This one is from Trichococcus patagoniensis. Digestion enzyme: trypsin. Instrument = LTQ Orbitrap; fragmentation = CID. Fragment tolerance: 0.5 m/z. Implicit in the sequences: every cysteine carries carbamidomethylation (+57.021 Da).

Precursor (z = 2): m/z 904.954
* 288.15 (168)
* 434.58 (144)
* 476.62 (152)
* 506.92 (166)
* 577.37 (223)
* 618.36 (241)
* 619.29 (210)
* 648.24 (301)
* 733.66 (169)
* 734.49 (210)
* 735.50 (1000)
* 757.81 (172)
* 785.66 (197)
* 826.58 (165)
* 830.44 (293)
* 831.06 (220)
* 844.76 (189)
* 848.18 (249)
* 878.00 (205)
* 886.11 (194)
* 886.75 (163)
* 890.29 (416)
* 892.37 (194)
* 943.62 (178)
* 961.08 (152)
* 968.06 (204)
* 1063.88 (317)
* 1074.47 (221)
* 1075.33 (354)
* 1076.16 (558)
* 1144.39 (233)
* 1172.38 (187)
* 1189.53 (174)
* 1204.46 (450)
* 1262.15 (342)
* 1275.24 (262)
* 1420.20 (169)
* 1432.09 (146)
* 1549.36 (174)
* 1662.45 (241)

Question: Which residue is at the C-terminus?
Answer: Residue: lysine (K).

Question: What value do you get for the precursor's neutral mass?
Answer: 1807.893 Da, calculated as (m/z − 1.00728) × 2.

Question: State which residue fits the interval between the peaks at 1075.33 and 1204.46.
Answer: Between the peaks lies a gap of 129.13, matching glutamate (E), for which the residue mass is 129.04.

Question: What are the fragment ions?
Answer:
| m/z | ion |
|---|---|
| 735.50 | y7 |
| 1204.46 | y11 |
| 1075.33 | y10 |
| 1262.15 | b11 |
| 648.24 | y6 |
| 830.44 | y8-H2O or b7-H2O |
| 848.18 | b7 or y8 |
| 1662.45 | b15 |
| 1144.39 | b10-NH3 |
| 1074.47 | b9 |
| 831.06 | b7-NH3 |
| 1549.36 | b14 |
| 961.08 | b8 |

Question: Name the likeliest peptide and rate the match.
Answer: DNFDIENIISTASELK
P(correct): 99%
Lower-ranked matches: none found

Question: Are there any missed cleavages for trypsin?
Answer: Count: 0.